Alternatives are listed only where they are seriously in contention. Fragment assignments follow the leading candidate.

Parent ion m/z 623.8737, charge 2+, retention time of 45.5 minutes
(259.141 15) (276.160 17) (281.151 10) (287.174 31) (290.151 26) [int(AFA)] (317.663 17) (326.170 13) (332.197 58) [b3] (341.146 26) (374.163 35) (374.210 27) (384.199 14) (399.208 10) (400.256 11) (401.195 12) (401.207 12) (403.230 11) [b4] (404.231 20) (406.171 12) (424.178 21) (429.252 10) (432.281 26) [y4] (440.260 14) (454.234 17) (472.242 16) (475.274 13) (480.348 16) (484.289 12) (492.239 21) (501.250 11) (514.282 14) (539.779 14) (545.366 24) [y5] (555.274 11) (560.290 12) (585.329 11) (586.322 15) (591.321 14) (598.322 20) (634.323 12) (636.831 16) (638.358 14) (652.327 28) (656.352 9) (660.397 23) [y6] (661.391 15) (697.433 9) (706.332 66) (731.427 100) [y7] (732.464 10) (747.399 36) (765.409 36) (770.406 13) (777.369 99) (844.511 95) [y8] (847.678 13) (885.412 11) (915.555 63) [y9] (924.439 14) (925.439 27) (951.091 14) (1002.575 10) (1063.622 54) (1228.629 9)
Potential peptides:
1. LAFALADLTAIK | 0.99
Mods: none
Elemental formula: C59H99N13O16
Calculated mass: 1245.7333 Da
Protein match: MerR-family transcriptional regulator (CCNA_01434, A0A0H3C832)

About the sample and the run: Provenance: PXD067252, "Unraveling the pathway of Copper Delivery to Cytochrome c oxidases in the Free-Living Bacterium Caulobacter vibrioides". The sample is from Caulobacter vibrioides NA1000. The sample: strain: NA1000; material: whole cells. Proteins were subjected to digestion with trypsin. Analysis was carried out on timsTOF Pro.